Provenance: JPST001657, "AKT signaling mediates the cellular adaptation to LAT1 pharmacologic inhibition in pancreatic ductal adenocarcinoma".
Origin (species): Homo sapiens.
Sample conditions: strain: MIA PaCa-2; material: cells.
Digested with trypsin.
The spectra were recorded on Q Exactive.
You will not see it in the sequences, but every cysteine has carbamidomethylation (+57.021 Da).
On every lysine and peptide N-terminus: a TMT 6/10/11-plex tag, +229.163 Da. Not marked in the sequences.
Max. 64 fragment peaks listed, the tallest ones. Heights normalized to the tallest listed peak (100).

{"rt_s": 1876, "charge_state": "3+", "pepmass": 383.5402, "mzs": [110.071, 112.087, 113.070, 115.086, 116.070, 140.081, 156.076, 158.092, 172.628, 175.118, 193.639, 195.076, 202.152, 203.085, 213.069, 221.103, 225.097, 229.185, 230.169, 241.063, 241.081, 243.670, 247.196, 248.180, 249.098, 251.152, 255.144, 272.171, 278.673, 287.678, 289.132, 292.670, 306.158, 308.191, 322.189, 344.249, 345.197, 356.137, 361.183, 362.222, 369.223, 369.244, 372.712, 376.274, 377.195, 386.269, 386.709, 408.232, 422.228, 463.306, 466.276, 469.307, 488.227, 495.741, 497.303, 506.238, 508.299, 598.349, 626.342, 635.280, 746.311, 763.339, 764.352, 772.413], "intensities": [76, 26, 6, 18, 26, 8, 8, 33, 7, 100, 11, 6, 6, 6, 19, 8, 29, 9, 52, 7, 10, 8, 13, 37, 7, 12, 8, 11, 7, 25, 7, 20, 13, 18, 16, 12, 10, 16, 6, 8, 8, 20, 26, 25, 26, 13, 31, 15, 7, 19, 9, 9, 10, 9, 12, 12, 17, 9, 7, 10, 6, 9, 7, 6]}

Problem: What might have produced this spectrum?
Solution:
1. RQEEAMR (near certain)

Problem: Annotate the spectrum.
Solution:
112.09  imm R-NH3
158.09  y1-NH3
175.12  y1
193.64  b1 2+
230.17  intact tag
289.13  y2-NH3
306.16  y2
322.19  b3 2+
377.20  y3
386.27  b1
386.71  b4 2+
422.23  b5 2+
488.23  y4-H2O
497.30  b2-NH3
506.24  y4
626.34  b3-NH3
635.28  y5
746.31  y6-NH3
763.34  y6
772.41  b4

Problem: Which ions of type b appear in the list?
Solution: b1, b3, b4 and b5.